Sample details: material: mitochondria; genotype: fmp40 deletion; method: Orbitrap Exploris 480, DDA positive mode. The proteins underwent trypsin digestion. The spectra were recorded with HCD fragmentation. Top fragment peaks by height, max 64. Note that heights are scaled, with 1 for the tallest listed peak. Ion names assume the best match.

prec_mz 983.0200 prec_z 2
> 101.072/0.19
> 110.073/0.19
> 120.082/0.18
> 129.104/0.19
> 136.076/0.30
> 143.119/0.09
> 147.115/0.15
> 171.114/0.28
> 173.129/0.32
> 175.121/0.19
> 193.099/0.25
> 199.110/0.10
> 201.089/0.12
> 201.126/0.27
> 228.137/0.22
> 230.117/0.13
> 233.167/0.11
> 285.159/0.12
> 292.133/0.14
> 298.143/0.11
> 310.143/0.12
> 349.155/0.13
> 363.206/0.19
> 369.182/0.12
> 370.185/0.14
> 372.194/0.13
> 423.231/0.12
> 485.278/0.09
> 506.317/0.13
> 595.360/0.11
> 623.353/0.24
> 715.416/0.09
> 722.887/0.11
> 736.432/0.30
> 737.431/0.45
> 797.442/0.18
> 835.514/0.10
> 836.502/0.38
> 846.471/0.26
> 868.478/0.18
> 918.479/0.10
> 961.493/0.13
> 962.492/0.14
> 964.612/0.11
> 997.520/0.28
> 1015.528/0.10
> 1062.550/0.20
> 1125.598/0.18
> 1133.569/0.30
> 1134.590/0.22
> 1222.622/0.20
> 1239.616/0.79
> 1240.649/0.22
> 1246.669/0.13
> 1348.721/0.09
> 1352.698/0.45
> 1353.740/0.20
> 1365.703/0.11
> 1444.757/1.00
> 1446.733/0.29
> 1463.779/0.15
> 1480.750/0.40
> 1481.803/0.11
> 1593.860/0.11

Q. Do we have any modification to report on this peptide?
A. None to report.

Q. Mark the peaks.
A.
101.072: imm Q
120.082: imm F
136.076: imm Y
173.129: a2+
175.121: y1+
201.126: b2+
285.159: internal GNI
372.194: b4+
485.278: b5+
506.317: y4+
797.442: y6+
868.478: y7+
997.520: y8+
1125.598: y9+
1239.616: y10+
1352.698: y11+
1480.750: y12+
1593.860: y13+

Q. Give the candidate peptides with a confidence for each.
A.
  TVGNIQINQEAYQAFLR 99%

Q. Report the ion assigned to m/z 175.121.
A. The ion at m/z 175.121 is y1+, corresponding to the last residue (R), charge 1+.

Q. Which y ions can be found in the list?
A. y1, y4, y6, y7, y8, y9, y10, y11, y12 and y13.